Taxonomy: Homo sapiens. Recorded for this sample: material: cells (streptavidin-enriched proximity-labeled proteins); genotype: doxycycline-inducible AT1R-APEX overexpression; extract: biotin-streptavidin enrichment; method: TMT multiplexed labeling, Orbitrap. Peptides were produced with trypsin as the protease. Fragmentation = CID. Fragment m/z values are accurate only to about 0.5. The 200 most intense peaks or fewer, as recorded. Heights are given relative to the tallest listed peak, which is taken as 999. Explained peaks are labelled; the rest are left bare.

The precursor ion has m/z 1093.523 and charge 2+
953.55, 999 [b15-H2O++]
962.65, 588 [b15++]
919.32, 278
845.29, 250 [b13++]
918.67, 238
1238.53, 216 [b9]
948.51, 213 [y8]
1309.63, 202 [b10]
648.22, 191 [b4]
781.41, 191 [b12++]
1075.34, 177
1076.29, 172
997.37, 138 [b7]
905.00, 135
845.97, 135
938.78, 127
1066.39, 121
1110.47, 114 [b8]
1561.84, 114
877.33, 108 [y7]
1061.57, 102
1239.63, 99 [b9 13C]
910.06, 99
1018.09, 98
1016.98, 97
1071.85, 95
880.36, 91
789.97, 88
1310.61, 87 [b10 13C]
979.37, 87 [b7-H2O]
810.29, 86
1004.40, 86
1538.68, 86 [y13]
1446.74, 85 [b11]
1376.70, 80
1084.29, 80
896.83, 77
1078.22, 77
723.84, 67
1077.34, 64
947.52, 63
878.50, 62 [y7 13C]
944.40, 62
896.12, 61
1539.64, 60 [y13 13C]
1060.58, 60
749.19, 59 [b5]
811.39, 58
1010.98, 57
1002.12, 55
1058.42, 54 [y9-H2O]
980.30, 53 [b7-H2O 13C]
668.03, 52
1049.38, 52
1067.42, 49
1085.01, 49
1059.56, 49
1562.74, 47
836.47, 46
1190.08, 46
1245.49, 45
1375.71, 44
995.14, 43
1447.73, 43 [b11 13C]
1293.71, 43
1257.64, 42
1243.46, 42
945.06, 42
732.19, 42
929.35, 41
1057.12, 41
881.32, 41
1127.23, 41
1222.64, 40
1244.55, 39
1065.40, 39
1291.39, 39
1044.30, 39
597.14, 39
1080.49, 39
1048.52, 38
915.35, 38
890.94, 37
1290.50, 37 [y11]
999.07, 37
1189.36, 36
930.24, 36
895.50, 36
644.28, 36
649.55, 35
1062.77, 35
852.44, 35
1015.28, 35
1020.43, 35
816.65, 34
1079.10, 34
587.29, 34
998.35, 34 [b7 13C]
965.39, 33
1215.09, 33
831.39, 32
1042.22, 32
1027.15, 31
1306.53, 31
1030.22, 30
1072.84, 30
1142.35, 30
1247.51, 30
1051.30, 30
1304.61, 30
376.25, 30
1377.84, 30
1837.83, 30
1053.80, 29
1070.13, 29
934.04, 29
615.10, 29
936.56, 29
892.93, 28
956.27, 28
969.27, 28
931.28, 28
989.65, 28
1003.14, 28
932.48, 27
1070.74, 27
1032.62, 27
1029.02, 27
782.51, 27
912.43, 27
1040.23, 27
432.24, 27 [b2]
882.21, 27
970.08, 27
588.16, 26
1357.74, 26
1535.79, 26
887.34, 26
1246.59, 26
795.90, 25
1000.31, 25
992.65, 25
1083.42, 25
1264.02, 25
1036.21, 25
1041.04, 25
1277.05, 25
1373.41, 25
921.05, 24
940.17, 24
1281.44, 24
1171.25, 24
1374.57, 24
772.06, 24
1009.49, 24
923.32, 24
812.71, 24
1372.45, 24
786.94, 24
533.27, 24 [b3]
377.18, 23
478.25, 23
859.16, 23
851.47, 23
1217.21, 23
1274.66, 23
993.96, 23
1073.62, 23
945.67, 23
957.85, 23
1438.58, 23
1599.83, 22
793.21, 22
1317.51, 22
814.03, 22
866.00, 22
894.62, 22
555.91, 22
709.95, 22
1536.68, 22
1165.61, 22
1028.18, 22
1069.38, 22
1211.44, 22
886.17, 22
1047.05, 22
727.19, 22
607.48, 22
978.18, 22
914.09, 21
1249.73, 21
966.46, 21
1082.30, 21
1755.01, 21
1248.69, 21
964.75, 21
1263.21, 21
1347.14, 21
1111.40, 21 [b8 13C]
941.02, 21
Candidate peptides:
1) (+229.16)-AMTDTFTLQAHDQFSPF 0.99
Modifications: a TMT 6/10/11-plex tag on the N-terminus
Elemental formula: C96[13C]4H145N22[15N]O30S
Monoisotopic mass: 2185.0353 Da